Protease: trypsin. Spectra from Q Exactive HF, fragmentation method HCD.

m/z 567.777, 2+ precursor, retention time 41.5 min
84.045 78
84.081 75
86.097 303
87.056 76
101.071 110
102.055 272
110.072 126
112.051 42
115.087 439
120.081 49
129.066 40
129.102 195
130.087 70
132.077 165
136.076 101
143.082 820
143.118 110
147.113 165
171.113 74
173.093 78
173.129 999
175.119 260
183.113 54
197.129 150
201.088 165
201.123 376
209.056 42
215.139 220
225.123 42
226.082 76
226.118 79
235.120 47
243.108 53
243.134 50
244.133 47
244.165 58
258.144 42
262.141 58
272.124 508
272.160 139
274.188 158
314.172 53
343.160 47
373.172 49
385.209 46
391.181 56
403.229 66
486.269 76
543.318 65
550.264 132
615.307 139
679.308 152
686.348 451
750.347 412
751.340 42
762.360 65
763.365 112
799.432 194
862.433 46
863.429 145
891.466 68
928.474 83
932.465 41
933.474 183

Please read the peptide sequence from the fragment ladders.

Precursor neutral mass is 1133.539 Da (m/z 567.777, charge state 2+).

y series, read from the C-terminus, beginning at water plus a proton (19.018):
y1 175.119: +156.101 = R
y2 274.188: +99.069 = V
y3 403.229: +129.041 = E
y4 550.264: +147.035 = M(+15.99)
y5 679.308: +129.044 = E
y6 750.347: +71.039 = A
y7 863.429: +113.082 = L/I
Delta (MH+ - last y): 271.12 = maybe D + R; order not shown

From a start of one proton (1.007), the b ions read from the N-terminal end:
b2 143.082: +142.075 = perhaps A + A
b3 272.124: +129.042 = E
b4 385.209: +113.085 = L/I

Sequence with mass gaps: [142.075]ELAEM[Oxidation]EVR. Each L may be isoleucine.

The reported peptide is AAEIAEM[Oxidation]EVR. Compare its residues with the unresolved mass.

Gap 142.075 -> AA (142.074)
Peptide mass: 1133.539 Da (calculated).

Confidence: 0.99
Fragment assignments: 143.082 (b(2)) | 272.124 (b(3)) | 686.348 (y(6)-CH4SO) | 115.087 (a(2)) | 750.347 (y(6)) | 86.097 (imm. L/I) | 102.055 (imm. E) | 175.119 (y(1)) | 799.432 (y(7)-CH4SO) | 274.188 (y(2)) | 679.308 (y(5)) | 863.429 (y(7)) | 615.307 (y(5)-CH4SO) | 550.264 (y(4)) | 928.474 (y(8)-CH4SO) | 84.045 (imm. E-H2O) | 486.269 (y(4)-CH4SO) | 403.229 (y(3)) | 314.172 (internal-AEI) | 244.133 (a(3)) | 385.209 (b(4))